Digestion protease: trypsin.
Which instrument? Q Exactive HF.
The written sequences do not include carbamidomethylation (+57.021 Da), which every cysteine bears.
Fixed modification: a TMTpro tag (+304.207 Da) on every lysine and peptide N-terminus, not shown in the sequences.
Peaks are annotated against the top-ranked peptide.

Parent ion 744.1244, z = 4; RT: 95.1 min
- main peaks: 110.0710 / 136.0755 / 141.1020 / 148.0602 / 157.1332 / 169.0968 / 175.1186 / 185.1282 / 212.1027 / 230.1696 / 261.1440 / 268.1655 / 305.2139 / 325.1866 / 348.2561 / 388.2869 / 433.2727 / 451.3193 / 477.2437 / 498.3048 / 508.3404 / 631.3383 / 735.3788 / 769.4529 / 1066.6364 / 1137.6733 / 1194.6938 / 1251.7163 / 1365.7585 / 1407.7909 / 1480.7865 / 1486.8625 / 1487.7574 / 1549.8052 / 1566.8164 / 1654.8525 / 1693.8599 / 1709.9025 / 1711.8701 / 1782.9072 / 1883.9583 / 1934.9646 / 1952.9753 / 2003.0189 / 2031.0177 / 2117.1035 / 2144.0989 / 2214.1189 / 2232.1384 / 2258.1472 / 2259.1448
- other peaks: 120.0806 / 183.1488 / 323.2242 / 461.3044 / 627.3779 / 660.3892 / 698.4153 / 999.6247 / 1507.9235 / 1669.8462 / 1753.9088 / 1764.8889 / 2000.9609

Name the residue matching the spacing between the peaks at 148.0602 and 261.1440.
The residue mass of leucine or isoleucine (L/I) is 113.0841, which matches the gap of 113.0838.

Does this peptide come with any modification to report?
Yes, report phosphorylation on S15.

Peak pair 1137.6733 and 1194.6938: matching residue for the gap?
The interval measures 57.0205 and matches glycine (G), residue mass 57.0215.

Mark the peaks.
y1 +E 148.06, y2 +L 261.14, b3++ +EKE 498.30, b4 +A 1066.64, b5 +A 1137.67, b6 +G 1194.69, b7 +G 1251.72, b8 +N 1365.76, b9 +D 1480.79, b11 +SS 1654.85, b12 +G 1711.87, b13 +A 1782.91, b14 +T 1883.96, b10-H2O 1549.81, b12-H2O 1693.86, b13-H2O 1764.89, b15-H3PO4 1952.98, internal PAV 268.17, internal PIN 325.19, whole tag 305.21

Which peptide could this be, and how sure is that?
  EKEAAGGNDSSGATS[+79.9663]PINPAVALE - almost certain

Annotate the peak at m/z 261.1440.
The peak at m/z 261.1440 is y2: the last 2 residues (LE), charge 1+.

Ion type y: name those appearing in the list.
y1 and y2.